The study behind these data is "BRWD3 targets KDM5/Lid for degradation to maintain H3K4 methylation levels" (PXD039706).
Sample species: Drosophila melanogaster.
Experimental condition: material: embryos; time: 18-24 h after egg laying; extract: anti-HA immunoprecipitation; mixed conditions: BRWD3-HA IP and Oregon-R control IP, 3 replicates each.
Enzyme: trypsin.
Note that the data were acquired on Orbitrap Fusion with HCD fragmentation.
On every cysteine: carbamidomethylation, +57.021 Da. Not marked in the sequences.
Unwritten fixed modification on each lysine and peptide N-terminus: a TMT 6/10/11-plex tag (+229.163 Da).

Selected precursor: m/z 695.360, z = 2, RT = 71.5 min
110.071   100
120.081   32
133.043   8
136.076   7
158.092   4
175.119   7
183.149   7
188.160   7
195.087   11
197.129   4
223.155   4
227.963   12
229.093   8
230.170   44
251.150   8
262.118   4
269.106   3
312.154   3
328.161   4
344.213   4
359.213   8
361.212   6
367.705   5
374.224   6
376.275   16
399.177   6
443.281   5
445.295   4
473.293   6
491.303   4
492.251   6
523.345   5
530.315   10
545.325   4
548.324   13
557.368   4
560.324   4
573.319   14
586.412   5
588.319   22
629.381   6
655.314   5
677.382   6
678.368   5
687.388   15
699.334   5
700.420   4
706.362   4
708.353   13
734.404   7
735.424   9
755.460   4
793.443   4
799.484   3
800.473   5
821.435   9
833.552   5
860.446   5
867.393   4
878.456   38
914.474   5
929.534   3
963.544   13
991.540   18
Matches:
1) GSVGFGSGLHGW - very high
Mods: only the fixed ones
Formula: C61[13C]4H93N16[15N]O17
Share of listed intensity explained: 50%
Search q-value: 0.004
Source protein: Eukaryotic translation elongation factor 2 (eEF2, P13060)
Location: 213-224
Protein's organism: Drosophila melanogaster
Observed mass: 1388.705 Da
Order not shown by the fragments: G1-S2, G11-W12
Fragment matches: 110.07: immonium H, 120.08: immonium F, 230.17: whole tag, 262.12: y2, 374.22: b2, 399.18: y3, 445.30: a3, 473.29: b3, 530.32: b4, 677.38: b5, 734.40: b6, 793.44: a7, 821.44: b7, 860.45: b8-H2O, 878.46: b8, 963.54: a9, 991.54: b9